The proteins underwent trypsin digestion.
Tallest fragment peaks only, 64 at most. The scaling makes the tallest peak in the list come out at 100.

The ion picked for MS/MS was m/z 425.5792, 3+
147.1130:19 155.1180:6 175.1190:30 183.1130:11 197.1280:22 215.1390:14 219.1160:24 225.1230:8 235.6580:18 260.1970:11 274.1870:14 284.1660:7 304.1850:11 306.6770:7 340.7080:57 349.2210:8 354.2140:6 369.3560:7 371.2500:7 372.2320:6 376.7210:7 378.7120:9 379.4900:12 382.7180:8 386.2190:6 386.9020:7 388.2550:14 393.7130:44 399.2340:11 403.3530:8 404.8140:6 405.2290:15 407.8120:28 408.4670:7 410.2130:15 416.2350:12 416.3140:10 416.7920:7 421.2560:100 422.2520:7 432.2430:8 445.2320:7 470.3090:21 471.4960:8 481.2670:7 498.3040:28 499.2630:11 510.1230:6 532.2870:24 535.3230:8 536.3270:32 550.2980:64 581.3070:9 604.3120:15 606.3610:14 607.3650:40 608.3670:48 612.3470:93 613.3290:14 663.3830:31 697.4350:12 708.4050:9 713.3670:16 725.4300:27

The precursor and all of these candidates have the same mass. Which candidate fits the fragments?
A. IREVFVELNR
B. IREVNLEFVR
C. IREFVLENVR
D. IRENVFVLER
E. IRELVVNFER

B (IREVNLEFVR). Matching b and y ions: 3 for A, 10 for B, 3 for C, 5 for D and 2 for E.

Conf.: high, 99%
Ion assignments: 175.1190 is y1 | 274.1870 is y2 | 306.6770 is b5++ | 354.2140 is b6-H2O++ | 399.2340 is b3 | 421.2560 is y3 | 470.3090 is a4 | 498.3040 is b4 | 499.2630 is internal-REVN | 532.2870 is y4-H2O | 550.2980 is y4 | 612.3470 is b5 | 663.3830 is y5 | 697.4350 is a6 | 708.4050 is b6-NH3 | 725.4300 is b6